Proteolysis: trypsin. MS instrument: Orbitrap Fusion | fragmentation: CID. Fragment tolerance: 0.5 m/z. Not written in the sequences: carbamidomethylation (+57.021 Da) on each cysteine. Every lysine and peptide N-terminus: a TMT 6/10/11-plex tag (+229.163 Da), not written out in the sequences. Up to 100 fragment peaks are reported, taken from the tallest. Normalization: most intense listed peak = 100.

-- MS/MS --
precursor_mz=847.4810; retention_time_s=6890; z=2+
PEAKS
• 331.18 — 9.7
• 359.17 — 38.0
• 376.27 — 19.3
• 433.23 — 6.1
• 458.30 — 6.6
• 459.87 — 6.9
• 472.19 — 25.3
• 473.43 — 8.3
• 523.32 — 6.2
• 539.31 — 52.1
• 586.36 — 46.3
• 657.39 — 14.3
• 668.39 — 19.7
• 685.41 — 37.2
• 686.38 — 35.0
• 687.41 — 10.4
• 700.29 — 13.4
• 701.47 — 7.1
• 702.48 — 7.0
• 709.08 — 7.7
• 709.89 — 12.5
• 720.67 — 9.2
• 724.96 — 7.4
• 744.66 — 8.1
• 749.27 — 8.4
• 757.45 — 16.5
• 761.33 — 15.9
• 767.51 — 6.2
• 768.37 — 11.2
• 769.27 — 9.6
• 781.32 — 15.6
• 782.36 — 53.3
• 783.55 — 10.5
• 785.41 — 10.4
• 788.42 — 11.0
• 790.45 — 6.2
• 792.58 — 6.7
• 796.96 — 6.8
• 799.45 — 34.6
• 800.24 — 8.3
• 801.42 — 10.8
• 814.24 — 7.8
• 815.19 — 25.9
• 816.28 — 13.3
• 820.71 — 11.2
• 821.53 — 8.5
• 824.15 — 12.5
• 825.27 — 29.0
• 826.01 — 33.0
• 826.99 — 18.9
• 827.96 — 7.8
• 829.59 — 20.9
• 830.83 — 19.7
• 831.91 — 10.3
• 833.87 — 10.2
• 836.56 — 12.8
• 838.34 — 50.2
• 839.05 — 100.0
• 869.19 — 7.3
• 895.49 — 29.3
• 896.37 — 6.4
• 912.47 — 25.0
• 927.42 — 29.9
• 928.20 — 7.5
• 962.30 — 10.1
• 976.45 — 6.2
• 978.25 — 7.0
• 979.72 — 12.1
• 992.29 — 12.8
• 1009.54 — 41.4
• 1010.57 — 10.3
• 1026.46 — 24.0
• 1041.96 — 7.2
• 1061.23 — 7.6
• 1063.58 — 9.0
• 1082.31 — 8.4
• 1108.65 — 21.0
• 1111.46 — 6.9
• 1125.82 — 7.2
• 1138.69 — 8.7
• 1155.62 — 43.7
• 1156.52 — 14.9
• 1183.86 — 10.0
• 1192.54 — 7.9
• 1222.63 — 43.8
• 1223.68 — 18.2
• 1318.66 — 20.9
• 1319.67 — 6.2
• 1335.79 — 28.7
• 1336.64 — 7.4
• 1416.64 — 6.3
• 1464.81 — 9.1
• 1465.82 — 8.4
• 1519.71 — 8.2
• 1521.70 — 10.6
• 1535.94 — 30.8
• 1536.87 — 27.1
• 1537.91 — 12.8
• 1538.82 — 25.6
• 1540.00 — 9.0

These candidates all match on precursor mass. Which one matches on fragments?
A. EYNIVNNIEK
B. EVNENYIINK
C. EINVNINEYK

The answer is C. b and y ions matched: 9 for A, 9 for B and 18 for C.

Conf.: 0.99
Peak labels: y1 376.27; y2 539.31; y4 782.36; y5 895.49; y6 1009.54; y7 1108.65; y8 1222.63; y9 1335.79; b1 359.17; b2 472.19; b3 586.36; b4 685.41; b5 799.45; b6 912.47; b7 1026.46; b8 1155.62; b9 1318.66; b5-18 781.32; a1 331.18; a4 657.39; y3 or b4-17 668.39; precursor-18^2 838.34; y4 M+1 783.55; y5 M+1 896.37; y6 M+1 1010.57; b8 M+1 1156.52; y8 M+1 1223.68; b9 M+1 1319.67; y9 M+1 1336.64